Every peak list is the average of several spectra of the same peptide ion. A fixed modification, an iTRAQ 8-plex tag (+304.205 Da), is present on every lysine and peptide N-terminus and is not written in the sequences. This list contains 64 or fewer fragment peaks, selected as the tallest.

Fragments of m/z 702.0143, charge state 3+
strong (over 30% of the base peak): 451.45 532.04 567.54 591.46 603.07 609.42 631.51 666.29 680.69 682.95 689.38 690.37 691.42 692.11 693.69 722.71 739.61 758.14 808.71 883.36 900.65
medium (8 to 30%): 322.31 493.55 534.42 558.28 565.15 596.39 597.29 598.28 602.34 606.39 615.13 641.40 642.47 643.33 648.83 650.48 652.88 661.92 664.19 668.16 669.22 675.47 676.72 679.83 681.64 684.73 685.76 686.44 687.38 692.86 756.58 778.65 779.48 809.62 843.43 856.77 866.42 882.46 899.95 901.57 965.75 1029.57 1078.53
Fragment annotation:
- 322.31: y2
- 609.42: y5
- 756.58: y6
- 843.43: y7
- 900.65: y8
- 567.54: b9^2
- 603.07: b10^2
- 631.51: b11^2
- 856.77: b15^2
- 965.75: b17^2
- 882.46: y8-18
- 739.61: b13-18^2
- 451.45: a2
- 901.57: y8 isotope
ID: SSLAAEQAAAGSFDTAM[+15.9949]R, 0.90
Mods: oxidation on M17
Formula: C80[13C]7H142N25[15N]O32S
Calculated mass: 2103.0209 Da
Share of listed intensity explained: 25%

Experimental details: The sample material stems from Arabidopsis thaliana. Fragmentation used: CID. Fragment tolerance: 0.5 m/z.